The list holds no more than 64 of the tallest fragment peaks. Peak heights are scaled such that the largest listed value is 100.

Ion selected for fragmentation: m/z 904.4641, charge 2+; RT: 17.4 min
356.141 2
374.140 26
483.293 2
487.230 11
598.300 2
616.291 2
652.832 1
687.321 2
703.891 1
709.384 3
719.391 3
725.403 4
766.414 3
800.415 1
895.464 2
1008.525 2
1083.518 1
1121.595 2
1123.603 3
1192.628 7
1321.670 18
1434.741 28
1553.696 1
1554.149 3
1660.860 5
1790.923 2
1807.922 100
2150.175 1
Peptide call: GVRVAQNPADLAELPEE
Probability correct: 0.90
Competing matches: none
PTMs: none
Formula: C77H126N22O28
Monoisotopic mass: 1806.9112 Da
Explained intensity: 66%
Bonds covered: 7 of 16
Protein's organism: Caenorhabditis elegans
Order not shown by the fragments: G1-N7, P8-D10, L14-P15
Assigned peaks:
1807.922 → prec
1321.670 → b13
1192.628 → b12
1660.860 → b16
725.403 → b7
709.384 → b14-NH3^2
766.414 → b15^2
616.291 → y5
1121.595 → b11
687.321 → y6
1008.525 → b10
895.464 → prec-H2O^2
356.141 → y3-H2O
800.415 → y7
1083.518 → y10
652.832 → b13-NH3^2

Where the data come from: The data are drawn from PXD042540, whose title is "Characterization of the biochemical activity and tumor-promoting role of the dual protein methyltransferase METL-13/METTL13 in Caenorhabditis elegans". Material from Caenorhabditis elegans was analysed. The proteins had been digested by Glu-C.